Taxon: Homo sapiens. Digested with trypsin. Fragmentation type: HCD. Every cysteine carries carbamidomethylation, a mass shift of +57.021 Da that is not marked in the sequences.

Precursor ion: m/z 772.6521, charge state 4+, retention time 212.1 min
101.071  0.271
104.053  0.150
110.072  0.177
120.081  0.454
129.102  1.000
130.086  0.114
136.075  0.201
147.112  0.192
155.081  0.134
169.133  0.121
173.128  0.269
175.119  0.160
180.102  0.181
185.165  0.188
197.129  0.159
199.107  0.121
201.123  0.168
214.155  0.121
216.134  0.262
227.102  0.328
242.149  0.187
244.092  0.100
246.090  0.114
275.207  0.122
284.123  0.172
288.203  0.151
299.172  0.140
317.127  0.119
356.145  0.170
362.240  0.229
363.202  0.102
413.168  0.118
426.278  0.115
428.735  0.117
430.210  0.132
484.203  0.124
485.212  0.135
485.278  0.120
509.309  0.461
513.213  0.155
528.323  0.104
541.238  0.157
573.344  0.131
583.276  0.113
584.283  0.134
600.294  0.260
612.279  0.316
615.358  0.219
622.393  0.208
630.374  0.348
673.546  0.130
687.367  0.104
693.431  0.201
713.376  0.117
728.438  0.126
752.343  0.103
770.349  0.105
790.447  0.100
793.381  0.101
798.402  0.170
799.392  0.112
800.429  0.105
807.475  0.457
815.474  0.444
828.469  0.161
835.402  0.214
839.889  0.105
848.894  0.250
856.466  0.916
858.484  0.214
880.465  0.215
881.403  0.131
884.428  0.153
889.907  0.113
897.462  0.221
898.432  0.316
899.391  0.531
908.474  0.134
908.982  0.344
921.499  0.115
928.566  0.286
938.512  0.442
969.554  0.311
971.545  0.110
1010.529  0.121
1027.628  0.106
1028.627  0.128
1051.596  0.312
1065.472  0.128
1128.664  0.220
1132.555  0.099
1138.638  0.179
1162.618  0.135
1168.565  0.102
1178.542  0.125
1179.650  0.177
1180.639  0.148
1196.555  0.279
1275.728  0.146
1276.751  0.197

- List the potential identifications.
  LM[+15.9949]DHVGTEPSIKEDQVIQLMNAIFSKK (confidence 99%)

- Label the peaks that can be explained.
  Q immonium = 101.07, M immonium = 104.05, H immonium = 110.07, F immonium = 120.08, y1-H2O = 129.10, y1-NH3 = 130.09, y1 = 147.11, b2-CH4SO = 197.13, y2 = 275.21, NAI internal = 299.17, MNA internal = 317.13, y3 = 362.24, FSK internal = 363.20, LMNA internal = 430.21, y4 = 509.31, b4 = 513.21, a5 = 584.28, b5 = 612.28, y5 = 622.39, y6 = 693.43, b7-H2O = 752.34, b7 = 770.35, y7-NH3 = 790.45, y7 = 807.48, b15-H2O²⁺ = 839.89, b15²⁺ = 848.89, b16-NH3²⁺ = 889.91, b16²⁺ = 898.43, b8 = 899.39, y8 = 938.51, y9 = 1051.60, b10-H2O = 1065.47, b20-NH3²⁺ = 1132.56, y10-NH3 = 1162.62, a11 = 1168.57, b11-H2O = 1178.54, y10 = 1179.65, b11 = 1196.56, y11-NH3 = 1275.73
Apparently also in the isolation window: ARVVFGPELVSLGPEEQFTVLSLSAGRPK, charge 4, m/z 771.68; its peaks: y5 = 528.32, y6 = 615.36, b6 = 630.37, y7 = 728.44, y8 = 815.47, b8 = 856.47, b9 = 969.55, y10 = 1027.63